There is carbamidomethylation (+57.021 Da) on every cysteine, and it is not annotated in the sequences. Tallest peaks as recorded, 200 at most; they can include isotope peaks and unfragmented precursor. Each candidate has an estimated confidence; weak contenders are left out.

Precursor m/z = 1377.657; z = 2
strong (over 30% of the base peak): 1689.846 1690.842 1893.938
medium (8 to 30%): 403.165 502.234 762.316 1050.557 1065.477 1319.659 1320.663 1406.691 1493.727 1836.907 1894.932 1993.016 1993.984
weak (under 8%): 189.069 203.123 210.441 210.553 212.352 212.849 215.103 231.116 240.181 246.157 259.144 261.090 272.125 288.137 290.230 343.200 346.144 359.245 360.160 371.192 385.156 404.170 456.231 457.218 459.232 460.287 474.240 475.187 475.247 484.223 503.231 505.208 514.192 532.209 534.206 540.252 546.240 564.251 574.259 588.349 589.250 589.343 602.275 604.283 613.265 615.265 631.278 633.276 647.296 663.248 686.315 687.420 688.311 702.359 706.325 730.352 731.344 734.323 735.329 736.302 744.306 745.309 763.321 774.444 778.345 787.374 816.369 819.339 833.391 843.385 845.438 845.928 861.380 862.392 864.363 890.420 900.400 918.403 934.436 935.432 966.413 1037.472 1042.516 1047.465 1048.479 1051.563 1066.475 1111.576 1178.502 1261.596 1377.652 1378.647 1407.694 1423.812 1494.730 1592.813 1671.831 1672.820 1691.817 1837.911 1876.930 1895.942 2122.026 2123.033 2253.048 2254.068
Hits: {"MGVDVMEVGFPVSSPGDFESVQTIAR": 0.99}
Calculated monoisotopic mass: 2753.3041 Da; Intensity explained: 82%; Bond coverage: 19 of 25; Source protein: 2-isopropylmalate synthase (leuA, Q8X9Z8); Species: Escherichia coli; Stretches of unproven order: M1-G2, P11-V12, P15-D17, F18-E19, A25-R26
Matched peaks: 189.07 = b(2) | 203.12 = internal-VM-CO | 215.10 = internal-VD | 231.12 = internal-VM | 246.16 = y(2) | 261.09 = internal-ME | 272.13 = internal-GVD | 288.14 = b(3) | 343.20 = internal-QTI | 346.14 = internal-DVM | 359.25 = y(3) | 360.16 = internal-VME | 371.19 = internal-GVDV | 385.16 = b(4)-H2O | 403.17 = b(4) | 404.17 = b(4) isotope | 460.29 = y(4) | 474.24 = a(5) | 475.19 = internal-DVME | 475.25 = a(5) isotope | 484.22 = b(5)-H2O | 502.23 = b(5) | 588.35 = y(5) | 615.27 = b(6)-H2O | 633.28 = b(6) | 687.42 = y(6) | 734.32 = a(7) | 735.33 = a(7) isotope | 744.31 = b(7)-H2O | 745.31 = b(7)-H2O isotope | 762.32 = b(7) | 763.32 = b(7) isotope | 774.44 = y(7) | 833.39 = a(8) | 843.39 = b(8)-H2O | 861.38 = b(8) | 900.40 = b(9)-H2O | 918.40 = b(9) | 1047.47 = b(10)-H2O | 1050.56 = y(9) | 1051.56 = y(9) isotope | 1065.48 = b(10) | 1066.48 = b(10) isotope | 1261.60 = b(12) | 1319.66 = y(12) | 1320.66 = y(12) isotope | 1377.65 = precursor++ | 1406.69 = y(13) | 1407.69 = y(13) isotope | 1493.73 = y(14) | 1494.73 = y(14) isotope | 1671.83 = y(16)-H2O | 1689.85 = y(16) | 1690.84 = y(16) isotope | 1836.91 = y(17) | 1837.91 = y(17) isotope | 1876.93 = y(18)-NH3 | 1893.94 = y(18) | 1894.93 = y(18) isotope | 1895.94 = y(18) 2nd isotope | 1993.02 = y(19) | 2122.03 = y(20) | 2123.03 = y(20) isotope

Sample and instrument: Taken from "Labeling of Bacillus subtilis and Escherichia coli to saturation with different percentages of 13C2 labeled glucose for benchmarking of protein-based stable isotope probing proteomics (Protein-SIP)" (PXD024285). Organisms in this study: Escherichia coli and Bacillus subtilis subsp. subtilis 6051-HGW. Recorded for this sample: strain: K12; material: cells; medium: M9 minimal medium with glucose; treatment: glucose-2-13C labeling; dose: 0% 13C2 glucose (natural abundance). Cleaved with trypsin. Acquired on Q Exactive Plus with HCD.